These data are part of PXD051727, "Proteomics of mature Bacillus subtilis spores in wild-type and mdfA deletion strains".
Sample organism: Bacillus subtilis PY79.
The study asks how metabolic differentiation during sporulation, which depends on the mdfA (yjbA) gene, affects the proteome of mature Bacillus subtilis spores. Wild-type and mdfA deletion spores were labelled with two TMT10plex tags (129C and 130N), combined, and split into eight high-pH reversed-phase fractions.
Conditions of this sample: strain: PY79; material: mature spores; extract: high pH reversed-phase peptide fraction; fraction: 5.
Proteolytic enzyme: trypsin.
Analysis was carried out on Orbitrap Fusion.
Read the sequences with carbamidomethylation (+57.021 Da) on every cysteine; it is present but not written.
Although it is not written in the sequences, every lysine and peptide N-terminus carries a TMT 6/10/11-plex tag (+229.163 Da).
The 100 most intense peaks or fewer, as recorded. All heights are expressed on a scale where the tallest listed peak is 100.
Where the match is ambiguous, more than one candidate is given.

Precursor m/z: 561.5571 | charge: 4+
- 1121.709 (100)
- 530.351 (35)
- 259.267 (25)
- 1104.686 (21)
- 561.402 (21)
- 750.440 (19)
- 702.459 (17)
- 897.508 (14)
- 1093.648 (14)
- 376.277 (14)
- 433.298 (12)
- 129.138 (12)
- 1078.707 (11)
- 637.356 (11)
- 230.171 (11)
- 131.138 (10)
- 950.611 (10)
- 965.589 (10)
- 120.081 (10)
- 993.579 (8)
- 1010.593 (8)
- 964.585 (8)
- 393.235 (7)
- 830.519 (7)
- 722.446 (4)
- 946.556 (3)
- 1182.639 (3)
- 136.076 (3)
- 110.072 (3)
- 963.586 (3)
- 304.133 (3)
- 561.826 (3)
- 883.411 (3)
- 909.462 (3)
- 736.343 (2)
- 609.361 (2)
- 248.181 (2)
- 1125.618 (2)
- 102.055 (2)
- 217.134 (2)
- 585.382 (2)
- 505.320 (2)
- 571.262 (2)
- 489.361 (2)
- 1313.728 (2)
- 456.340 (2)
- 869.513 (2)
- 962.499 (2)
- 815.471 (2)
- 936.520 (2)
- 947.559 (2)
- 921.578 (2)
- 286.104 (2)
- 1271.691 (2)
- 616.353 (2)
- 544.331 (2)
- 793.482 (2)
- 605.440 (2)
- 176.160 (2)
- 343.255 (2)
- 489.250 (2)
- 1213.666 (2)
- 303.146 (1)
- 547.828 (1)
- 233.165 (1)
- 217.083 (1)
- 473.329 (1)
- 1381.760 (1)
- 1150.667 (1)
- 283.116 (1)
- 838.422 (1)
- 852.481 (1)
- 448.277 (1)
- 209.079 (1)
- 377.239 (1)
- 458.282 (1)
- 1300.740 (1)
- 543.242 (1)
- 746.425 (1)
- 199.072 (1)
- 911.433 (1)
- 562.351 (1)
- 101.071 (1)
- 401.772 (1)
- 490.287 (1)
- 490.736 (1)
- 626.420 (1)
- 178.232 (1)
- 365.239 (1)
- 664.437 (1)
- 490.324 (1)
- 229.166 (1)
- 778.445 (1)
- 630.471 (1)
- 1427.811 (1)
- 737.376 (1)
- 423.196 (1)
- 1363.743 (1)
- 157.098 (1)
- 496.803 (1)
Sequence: YPFLFIDGVTDSEPGK, very strong, 99%
Error: +2.9 ppm | Share of listed intensity explained: 35% | Bond coverage: 13 of 15 | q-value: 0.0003 | Taxon: Bacillus subtilis | Precursor neutral mass: 2242.199 Da
Peak labels: y1 (376.277), y2 (433.298), y3 (530.351), y5 (746.425), y7 (962.499), b1 (393.235), b2 (490.287), b3 (637.356), b4 (750.440), b5 (897.508), b6 (1010.593), b7 (1125.618), b8 (1182.639), a1 (365.239), a3 (609.361), a4 (722.446), a5 (869.513), immonium E (102.055), immonium F (120.081), immonium Y (136.076), tag ion (230.171), tag reporter (129.138), tag reporter (131.138)